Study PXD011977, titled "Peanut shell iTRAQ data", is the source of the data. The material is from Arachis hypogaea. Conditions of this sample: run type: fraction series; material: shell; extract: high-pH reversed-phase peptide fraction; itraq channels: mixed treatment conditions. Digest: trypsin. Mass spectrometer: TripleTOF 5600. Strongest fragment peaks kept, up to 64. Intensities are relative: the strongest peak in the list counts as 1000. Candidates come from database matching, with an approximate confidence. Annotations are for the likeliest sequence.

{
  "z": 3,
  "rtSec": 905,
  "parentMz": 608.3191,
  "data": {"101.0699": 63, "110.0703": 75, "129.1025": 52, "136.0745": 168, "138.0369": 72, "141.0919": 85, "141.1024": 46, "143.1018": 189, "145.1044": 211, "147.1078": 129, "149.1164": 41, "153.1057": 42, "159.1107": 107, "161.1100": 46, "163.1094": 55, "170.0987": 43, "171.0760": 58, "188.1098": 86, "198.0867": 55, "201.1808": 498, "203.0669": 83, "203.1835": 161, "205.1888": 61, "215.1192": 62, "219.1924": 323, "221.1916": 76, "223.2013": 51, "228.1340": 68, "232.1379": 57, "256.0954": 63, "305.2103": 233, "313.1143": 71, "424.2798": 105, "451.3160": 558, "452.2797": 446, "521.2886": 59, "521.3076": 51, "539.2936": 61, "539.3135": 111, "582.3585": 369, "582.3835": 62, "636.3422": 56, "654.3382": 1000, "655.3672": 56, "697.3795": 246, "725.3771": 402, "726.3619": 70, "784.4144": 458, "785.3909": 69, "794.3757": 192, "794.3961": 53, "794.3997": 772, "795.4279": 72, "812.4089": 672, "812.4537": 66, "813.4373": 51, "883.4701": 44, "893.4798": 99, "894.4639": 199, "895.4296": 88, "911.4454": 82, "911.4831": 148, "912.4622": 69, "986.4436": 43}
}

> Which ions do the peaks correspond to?
451.3160 y1 +K[+304.2054], 582.3585 y2 +M, 697.3795 y3 +D, 784.4144 y4 +S, 912.4622 y5 +Q, 452.2797 b1 +[+304.2054]-F, 539.3135 b2 +S, 654.3382 b3 +D, 725.3771 b4 +A, 812.4089 b5 +S, 911.4831 b6 +V, 894.4639 y5-18, 521.3076 b2-18, 794.3997 b5-18, 424.2798 a1, 203.0669 internal-SD, 228.1340 internal-VQ, 101.0699 immonium Q, 305.2103 intact tag

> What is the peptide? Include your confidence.
[+304.2054]-FSDASVQSDMK[+304.2054] 0.99

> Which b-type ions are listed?
b1, b2, b3, b4, b5 and b6.

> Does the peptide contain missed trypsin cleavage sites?
Zero.